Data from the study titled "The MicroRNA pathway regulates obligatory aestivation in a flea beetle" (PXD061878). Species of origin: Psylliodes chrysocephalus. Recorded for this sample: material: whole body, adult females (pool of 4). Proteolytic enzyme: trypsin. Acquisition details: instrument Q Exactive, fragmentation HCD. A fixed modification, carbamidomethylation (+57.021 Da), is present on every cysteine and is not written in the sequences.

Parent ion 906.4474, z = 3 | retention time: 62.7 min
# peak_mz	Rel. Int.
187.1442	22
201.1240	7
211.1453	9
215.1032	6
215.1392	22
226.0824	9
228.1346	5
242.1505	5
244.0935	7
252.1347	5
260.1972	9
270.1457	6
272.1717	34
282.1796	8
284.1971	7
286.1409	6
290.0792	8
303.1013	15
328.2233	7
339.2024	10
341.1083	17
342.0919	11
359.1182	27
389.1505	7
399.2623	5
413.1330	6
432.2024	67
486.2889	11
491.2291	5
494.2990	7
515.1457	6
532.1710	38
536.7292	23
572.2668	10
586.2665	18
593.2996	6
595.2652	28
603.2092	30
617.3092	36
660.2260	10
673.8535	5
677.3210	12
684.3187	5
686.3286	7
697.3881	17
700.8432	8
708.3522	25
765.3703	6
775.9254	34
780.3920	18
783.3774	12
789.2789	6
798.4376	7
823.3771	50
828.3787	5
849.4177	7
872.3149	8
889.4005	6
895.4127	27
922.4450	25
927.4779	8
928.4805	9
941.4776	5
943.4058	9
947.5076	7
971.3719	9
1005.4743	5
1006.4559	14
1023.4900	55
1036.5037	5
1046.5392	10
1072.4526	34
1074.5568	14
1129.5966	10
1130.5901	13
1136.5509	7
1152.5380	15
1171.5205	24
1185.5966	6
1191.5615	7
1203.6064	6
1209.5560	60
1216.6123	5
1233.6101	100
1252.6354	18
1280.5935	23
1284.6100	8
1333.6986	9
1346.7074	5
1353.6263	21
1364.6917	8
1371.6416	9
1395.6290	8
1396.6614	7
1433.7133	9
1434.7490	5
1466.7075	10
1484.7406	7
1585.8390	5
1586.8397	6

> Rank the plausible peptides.
ANHPYTVCEVISLPIQN(+0.98)GNDAYLK
Assignment confidence: 0.98

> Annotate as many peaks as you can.
1233.6101 → y11
1023.4900 → y9
617.3092 → y11++
1072.4526 → b9
895.4127 → y8
708.3522 → y13-H2O++
1171.5205 → b10
536.7292 → b9++
1353.6263 → b12-H2O
586.2665 → b10++
780.3920 → y7
1006.4559 → y9-NH3
783.3774 → b7
677.3210 → b12-H2O++
339.2024 → PIQ internal
1466.7075 → b13-H2O
260.1972 → y2
943.4058 → b8
1371.6416 → b12
1433.7133 → y13
1284.6100 → b11
1484.7406 → b13
389.1505 → VCE internal
686.3286 → b12++
1136.5509 → y10
494.2990 → y4
765.3703 → b7-H2O
673.8535 → y12++
1346.7074 → y12
1005.4743 → y9-H2O
684.3187 → b6